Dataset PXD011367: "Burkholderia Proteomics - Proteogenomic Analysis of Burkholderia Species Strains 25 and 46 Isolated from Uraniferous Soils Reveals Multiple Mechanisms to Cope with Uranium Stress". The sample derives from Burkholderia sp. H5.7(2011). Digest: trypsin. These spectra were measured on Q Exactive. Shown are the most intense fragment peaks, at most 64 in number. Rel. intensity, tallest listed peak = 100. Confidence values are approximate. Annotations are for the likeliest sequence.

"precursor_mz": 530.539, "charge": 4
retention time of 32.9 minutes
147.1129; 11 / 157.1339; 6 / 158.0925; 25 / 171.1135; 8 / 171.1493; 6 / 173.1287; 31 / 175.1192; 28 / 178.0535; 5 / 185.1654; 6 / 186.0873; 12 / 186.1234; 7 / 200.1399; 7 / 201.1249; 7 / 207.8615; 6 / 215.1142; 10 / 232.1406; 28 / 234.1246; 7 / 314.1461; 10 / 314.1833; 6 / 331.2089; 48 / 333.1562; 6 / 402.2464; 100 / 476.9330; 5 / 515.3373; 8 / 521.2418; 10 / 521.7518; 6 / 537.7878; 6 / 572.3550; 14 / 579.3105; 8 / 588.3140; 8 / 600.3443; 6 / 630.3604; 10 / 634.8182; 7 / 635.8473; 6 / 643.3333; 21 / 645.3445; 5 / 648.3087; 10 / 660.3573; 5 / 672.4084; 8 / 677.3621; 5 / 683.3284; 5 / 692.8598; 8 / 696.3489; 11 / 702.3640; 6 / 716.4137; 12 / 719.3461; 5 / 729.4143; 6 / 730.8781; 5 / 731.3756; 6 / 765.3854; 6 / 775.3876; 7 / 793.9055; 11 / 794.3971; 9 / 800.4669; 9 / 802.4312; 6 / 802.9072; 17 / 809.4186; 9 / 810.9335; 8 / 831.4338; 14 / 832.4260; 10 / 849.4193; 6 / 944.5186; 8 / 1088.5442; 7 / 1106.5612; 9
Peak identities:
158.09,a2
171.11,GL internal
175.12,y1
186.09,b2
186.12,GK internal
215.11,y2-NH3
232.14,y2
314.15,b3
314.18,y3-NH3
331.21,y3
402.25,y4
537.79,b10(2+)
572.36,y6
579.31,b11-H2O(2+)
588.31,b11(2+)
635.85,b12-H2O(2+)
677.36,PELVHT internal
702.36,b13(2+)
716.41,y8
730.88,b14(2+)
731.38,b14(2+)+i
765.39,b15-H2O(2+)
793.91,b16-H2O(2+)
794.40,b16-NH3(2+)
802.43,y16-NH3(2+)
802.91,b16(2+)
810.93,y16(2+)
831.43,y9
944.52,y10
Interpretation: NAQGKPELVHTLN[Deamidated]GSGLAVGR, probability 98%
Share of listed intensity explained: 60%
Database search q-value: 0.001
Measured neutral mass: 2118.127 Da